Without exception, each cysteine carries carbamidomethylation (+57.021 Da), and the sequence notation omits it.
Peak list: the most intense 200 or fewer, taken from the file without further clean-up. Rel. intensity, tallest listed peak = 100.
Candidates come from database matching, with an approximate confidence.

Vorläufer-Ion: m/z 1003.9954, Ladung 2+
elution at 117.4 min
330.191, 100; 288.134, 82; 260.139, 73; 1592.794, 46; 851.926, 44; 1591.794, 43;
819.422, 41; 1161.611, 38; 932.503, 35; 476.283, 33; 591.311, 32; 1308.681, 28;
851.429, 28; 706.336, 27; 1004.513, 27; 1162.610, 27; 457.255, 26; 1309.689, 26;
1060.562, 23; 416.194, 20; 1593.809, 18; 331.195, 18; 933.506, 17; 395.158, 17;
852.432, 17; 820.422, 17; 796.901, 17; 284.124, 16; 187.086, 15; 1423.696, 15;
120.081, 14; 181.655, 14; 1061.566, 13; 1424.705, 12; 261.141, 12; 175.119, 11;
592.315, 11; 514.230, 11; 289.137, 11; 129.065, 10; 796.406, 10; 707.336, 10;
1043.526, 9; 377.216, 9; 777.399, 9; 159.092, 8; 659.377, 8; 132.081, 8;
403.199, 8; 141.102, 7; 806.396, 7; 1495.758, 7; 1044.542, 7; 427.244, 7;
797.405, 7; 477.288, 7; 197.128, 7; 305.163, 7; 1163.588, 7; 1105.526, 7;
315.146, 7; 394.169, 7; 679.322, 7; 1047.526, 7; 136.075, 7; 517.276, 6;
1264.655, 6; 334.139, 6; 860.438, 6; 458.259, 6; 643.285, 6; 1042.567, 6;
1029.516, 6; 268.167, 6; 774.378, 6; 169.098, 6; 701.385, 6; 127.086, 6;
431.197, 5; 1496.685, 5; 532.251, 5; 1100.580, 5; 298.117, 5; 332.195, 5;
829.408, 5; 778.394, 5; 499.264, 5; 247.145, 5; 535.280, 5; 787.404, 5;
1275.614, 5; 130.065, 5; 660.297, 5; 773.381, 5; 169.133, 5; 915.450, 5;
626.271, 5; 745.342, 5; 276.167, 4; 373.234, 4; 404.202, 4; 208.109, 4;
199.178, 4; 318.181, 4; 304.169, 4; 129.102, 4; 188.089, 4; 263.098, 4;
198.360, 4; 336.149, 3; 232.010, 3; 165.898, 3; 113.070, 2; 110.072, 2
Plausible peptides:
#1 TWQPADFTQLLDDVTTR, very strong
PTMs: none; Elemental formula: C89H135N23O30; Intensity explained: 62%; Bonds covered: 14 of 16; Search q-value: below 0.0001; From protein: Conserved protein (Rv1637c, O06154); Residues: 212-228; Species: Mycobacterium tuberculosis; Neutral mass: 2005.976 Da
Marked peaks: 120.081 immonium F | 141.102 internal PA-28 | 159.092 immonium W | 169.098 internal PA | 175.119 y1 | 260.139 a2 | 261.141 a2 M+1 | 276.167 y2 | 284.124 internal PAD | 288.134 b2 | 289.137 b2 M+1 | 315.146 internal WQ | 334.139 internal ADF | 377.216 y3 | 416.194 b3 | 476.283 y4 | 477.288 y4 M+1 | 591.311 y5 | 592.315 y5 M+1 | 660.297 internal PADFTQ | 706.336 y6 | 707.336 y6 M+1 | 787.404 y14-18(2+) | 796.406 y14(2+) | 796.901 y14(2+) M+1 | 797.405 y14(2+) M+2 | 819.422 y7 | 820.422 y7 M+1 | 851.429 y15-18(2+) | 851.926 y15-17(2+) | 852.432 y15-17(2+) M+1 | 860.438 y15(2+) | 932.503 y8 | 933.506 y8 M+1 | 1060.562 y9 | 1061.566 y9 M+1 | 1161.611 y10 | 1162.610 y10 M+1 | 1308.681 y11 | 1309.689 y11 M+1 | 1423.696 y12 | 1424.705 y12 M+1 | 1591.794 y14 | 1592.794 y14 M+1 | 1593.809 y14 M+2

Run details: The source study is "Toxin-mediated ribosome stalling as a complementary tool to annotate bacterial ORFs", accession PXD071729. Species of origin: Mycobacterium tuberculosis H37Rv. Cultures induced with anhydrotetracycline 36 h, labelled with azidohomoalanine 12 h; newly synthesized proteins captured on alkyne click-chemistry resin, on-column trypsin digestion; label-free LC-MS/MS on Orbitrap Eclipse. Cleavage enzyme: trypsin. The mass spectrometer used for acquisition was Orbitrap Eclipse.